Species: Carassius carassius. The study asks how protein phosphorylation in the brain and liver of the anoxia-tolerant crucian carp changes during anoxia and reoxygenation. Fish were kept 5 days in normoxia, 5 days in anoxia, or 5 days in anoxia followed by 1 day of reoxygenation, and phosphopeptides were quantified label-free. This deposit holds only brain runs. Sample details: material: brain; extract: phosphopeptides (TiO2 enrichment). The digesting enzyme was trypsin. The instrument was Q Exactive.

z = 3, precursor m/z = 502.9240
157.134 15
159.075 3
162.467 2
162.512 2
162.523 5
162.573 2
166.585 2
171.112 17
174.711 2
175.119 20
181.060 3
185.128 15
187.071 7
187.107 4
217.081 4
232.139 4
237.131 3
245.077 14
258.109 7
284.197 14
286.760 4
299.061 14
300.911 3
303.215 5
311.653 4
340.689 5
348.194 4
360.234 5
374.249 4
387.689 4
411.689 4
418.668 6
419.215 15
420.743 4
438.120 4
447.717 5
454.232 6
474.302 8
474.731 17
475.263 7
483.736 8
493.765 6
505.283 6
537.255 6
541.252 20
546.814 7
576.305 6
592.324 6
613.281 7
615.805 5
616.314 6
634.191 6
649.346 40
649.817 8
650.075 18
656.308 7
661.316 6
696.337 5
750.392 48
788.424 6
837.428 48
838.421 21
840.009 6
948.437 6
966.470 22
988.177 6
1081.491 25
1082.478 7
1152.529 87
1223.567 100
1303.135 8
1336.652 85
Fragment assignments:
m/z 157.13: LA-CO internal
m/z 159.08: TG internal
m/z 171.11: b_2
m/z 175.12: y_1
m/z 185.13: LA internal
m/z 187.07: AD internal
m/z 217.08: ES internal
m/z 245.08: DE internal
m/z 258.11: AAD internal
m/z 284.20: b_3
m/z 303.22: y_2
m/z 374.25: y_3
m/z 419.22: y_8^2
m/z 474.73: y_9-H2O^2
m/z 483.74: y_9^2
m/z 541.25: y_10^2
m/z 592.32: y_5
m/z 649.35: y_6
m/z 750.39: y_7
m/z 837.43: y_8
m/z 966.47: y_9
m/z 1081.49: y_10
m/z 1152.53: y_11
m/z 1223.57: y_12
m/z 1336.65: y_13
Proposed sequence: GILAADESTGSMAKR
Estimated probability: 99%
PTMs: none
Monoisotopic mass: 1505.7508 Da
Intensity explained: 70%
Backbone bonds with an ion: 12 of 14
Residues whose order the peaks leave open: G1-I2, S11-M12